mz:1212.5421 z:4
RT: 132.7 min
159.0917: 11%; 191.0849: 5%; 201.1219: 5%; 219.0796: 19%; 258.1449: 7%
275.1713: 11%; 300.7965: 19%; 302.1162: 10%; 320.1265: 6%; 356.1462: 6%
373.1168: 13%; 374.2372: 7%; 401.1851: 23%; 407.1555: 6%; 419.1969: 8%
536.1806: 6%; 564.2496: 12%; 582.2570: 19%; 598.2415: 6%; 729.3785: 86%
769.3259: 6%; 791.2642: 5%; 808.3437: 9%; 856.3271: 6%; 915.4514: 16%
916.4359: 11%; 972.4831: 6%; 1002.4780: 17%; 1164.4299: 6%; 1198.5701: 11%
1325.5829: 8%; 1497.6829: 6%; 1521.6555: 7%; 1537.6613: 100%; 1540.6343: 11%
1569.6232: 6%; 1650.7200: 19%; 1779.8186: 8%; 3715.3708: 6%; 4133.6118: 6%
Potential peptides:
* M(ox)ATVYPEPQNKEEFVSSQMYSTNYDQILPDC(cam)YSWPEEVQK, fairly confident
PTMs: oxidation on M1 and carbamidomethylation on C31; Chemical formula: C214H312N50O73S3; Bond coverage: 14 of 39; Observed mass: 4846.139 Da; Residues whose order the peaks leave open: M1-A2, P6-E7, P8-V15, S16-I27, P29-D30, C31-Y32, P35-E37, Q39-K40
Peak identities:
ion	m/z
imm(W)	159.09
a2	191.08
internal TV	201.12
b2	219.08
y2-NH3	258.14
y2	275.17
b3-H2O	302.12
b3	320.13
internal PEE	356.15
internal PDC(cam)	373.12
y3	374.24
b4-H2O	401.19
internal YDQ	407.16
b4	419.20
internal PDC(cam)Y	536.18
b5-H2O	564.25
b5	582.26
y6	729.38
y12(2+)	769.33
b7	808.34
y7	915.45
y8	1002.48
y10	1325.58
y12	1537.66
y13	1650.72
b15	1779.82

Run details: Source organism: Rattus norvegicus. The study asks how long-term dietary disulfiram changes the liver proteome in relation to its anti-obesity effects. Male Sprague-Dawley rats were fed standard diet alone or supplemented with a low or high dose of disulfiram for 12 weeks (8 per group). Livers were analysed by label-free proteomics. The sample: strain: Sprague-Dawley; material: liver; treatment: none (standard diet alone); dose: 0 mg/kg body weight; medium: standard diet; time: 12 weeks. Digested with trypsin. Measured on Q Exactive (HCD).